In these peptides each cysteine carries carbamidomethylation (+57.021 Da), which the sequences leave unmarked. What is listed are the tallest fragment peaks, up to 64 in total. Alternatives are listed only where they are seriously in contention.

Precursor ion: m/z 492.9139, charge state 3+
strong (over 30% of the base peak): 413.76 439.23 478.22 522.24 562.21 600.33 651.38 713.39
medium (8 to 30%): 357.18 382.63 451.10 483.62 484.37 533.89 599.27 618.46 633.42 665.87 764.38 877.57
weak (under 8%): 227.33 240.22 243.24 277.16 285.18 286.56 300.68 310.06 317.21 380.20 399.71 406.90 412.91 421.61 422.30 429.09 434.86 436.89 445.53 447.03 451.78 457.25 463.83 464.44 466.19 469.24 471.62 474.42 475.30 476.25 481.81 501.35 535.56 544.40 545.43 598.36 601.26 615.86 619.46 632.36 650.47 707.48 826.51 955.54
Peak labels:
  522.24 y(4)
  651.38 y(5) +E
  764.38 y(6) +L
  382.63 y(6)++
  877.57 y(7) +I
  439.23 y(7)++
  501.35 b(4)
  600.33 b(5) +V
  300.68 b(5)++
  713.39 b(6) +I
  357.18 b(6)++
  826.51 b(7) +L
  413.76 b(7)++
  955.54 b(8) +E
  478.22 b(8)++
  277.16 y(2)-NH3
  633.42 y(5)-H2O
  665.87 b(11)++ or y(11)-H2O++
  601.26 b(5) M+1
Matches:
#1 KCDPVILEPMM(+15.99)K [moderate]
#2 KCDPVILEPM(+15.99)MK [very weak]
Protein: Elongation factor G (fusA, A6QEJ9)
Residues: 595-606

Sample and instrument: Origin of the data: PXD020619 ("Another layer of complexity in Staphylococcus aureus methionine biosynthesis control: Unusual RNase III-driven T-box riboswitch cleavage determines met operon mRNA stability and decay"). Species: Staphylococcus aureus subsp. aureus str. Newman. Recorded for this sample: strain: Newman; material: cells; medium: chemically defined medium without methionine; treatment: methionine addition after methionine deprivation; dose: 10 mM methionine; time: 60 min after methionine addition; method: Orbitrap Elite, label-free. Protein cleavage by trypsin. Fragmentation was carried out by CID. Fragment tolerance: 0.5 m/z.